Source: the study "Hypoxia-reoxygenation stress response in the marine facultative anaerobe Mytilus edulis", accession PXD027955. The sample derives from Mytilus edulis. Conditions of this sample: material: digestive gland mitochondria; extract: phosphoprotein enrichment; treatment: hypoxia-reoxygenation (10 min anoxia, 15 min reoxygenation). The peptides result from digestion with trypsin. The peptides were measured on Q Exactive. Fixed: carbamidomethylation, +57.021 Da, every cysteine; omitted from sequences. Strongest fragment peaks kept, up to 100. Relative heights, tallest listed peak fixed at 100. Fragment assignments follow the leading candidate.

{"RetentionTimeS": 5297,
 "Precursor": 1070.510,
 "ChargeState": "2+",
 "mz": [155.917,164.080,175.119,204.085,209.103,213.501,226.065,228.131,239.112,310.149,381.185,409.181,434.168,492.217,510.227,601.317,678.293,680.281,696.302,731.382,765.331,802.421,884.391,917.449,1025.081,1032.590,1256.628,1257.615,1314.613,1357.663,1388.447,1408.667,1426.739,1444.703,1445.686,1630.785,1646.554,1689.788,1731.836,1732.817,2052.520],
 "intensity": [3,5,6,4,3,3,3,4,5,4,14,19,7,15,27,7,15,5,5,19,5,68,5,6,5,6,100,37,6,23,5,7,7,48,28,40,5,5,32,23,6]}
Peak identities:
- y1, 175.119
- y7, 731.382
- y8, 802.421
- y9, 917.449
- y12, 1256.628
- y13, 1357.663
- y14, 1444.703
- y15, 1630.785
- y16, 1731.836
- b4, 409.181
- b5, 510.227
- b6, 696.302
- b8, 884.391
- b5-H2O, 492.217
- b6-H2O, 678.293
- b7-H2O, 765.331
- a4, 381.185
- internal AH, 209.103
- internal HT, 239.112
- internal AHT, 310.149
Match: AEAHTWSTPIEDAPSGMLAR
Match confidence: good
Chemical formula: C92H142N26O31S; Calculated monoisotopic mass: 2139.0055 Da; Bonds covered: 9 of 19; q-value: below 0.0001; Organism: Mytilus edulis; Residues whose order the peaks leave open: A1-H4, P9-E11, P14-A19